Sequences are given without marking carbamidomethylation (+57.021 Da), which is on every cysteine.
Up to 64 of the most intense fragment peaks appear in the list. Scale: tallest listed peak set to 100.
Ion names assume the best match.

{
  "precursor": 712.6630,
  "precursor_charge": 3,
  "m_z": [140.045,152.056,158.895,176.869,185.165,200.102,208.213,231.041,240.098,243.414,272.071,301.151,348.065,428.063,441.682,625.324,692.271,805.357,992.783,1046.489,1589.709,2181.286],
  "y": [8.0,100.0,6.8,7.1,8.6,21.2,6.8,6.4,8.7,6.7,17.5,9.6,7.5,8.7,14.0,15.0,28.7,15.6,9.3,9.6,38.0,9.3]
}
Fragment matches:
692.27  y6
805.36  y7
1046.49  y9
200.10  b2
301.15  b3
Sequence: AQTEEFQQQLQIADDEKD (prob. 90%)
Modified residues: none
Molecular formula: C89H138N24O37
Cleavages seen: 5 of 17
Protein match: RRM domain-containing protein (rbd-1, Q9XU67)
Location: 855-872
Neutral mass: 2134.967 Da

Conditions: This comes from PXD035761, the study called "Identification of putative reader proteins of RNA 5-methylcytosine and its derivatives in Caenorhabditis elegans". Material from Caenorhabditis elegans was analysed. The sample: material: whole worm lysate, RNA bait pulldown; time: gravid adult; medium: NGM plates with E. coli HB101. enzyme=trypsin. The spectra were recorded on Q Exactive. Fragment m/z values are singly charged equivalents where a charge could be assigned, and as recorded otherwise.